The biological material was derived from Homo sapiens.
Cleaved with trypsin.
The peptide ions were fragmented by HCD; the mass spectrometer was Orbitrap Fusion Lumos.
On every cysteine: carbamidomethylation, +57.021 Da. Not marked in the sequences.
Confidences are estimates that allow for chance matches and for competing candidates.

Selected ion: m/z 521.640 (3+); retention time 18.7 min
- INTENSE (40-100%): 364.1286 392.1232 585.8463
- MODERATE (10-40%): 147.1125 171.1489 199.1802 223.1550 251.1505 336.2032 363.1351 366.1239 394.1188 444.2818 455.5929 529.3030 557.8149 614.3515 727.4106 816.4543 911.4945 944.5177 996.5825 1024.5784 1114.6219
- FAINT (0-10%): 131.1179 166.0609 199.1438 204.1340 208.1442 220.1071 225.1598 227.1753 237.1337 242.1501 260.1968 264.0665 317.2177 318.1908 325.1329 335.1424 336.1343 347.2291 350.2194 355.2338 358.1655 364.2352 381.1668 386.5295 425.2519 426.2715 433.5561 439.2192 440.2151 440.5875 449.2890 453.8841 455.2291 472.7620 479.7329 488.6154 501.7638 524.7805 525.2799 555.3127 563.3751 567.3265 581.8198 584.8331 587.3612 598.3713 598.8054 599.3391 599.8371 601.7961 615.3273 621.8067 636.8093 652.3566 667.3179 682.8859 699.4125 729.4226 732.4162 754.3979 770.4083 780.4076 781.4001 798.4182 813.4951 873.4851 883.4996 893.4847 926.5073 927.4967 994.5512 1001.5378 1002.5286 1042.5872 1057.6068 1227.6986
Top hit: none found